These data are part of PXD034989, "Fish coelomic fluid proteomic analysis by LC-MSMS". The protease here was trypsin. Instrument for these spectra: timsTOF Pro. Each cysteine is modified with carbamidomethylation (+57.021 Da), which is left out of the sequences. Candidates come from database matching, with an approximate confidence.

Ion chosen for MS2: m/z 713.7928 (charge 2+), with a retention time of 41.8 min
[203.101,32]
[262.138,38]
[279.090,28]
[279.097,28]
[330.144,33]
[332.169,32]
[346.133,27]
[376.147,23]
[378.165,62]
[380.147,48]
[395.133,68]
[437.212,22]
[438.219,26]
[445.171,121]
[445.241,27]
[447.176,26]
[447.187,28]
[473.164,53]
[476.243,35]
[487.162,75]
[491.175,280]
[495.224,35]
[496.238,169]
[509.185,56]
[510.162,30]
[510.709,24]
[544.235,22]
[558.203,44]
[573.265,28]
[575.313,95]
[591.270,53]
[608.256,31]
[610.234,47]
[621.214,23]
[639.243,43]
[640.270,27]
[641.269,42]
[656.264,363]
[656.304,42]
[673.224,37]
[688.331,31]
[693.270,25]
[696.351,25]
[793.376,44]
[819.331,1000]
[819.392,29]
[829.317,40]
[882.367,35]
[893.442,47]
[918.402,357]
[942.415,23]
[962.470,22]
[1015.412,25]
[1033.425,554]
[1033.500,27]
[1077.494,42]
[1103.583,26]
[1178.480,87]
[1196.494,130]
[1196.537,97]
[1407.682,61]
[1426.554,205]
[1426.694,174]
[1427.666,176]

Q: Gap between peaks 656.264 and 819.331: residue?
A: Gap: 163.067 | Match: tyrosine (Y) | Residue mass: 163.063

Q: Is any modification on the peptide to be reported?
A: No modification to report.

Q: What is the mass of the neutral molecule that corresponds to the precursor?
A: 1425.571 Da, which is the difference m/z − 1.00728 multiplied by 2.

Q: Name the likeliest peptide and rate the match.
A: ETYDVYCYADK
Match probability: 0.99

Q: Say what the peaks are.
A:
ion	m/z
a2	203.101
y2	262.138
internal YD	279.097
b3-H2O	376.147
internal YDV	378.165
internal CYA	395.133
internal YCY	487.162
b4-H2O	491.175
y4	496.238
b4	509.185
internal CYAD	510.162
internal YCYA	558.203
b5	608.256
y5-NH3	639.243
y10-H2O^2+	640.270
y5	656.264
y6	819.331
y7	918.402
y8-H2O	1015.412
y8	1033.425
y9-H2O	1178.480
y9	1196.494

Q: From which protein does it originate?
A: Versican core protein (vcanb, A0A8K9X144, Oncorhynchus mykiss), residues 249 to 259 (shared; other genes: 3).

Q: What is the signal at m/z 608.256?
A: The ion b5 gives the peak at m/z 608.256; it corresponds to the first 5 residues (ETYDV), charge 1+.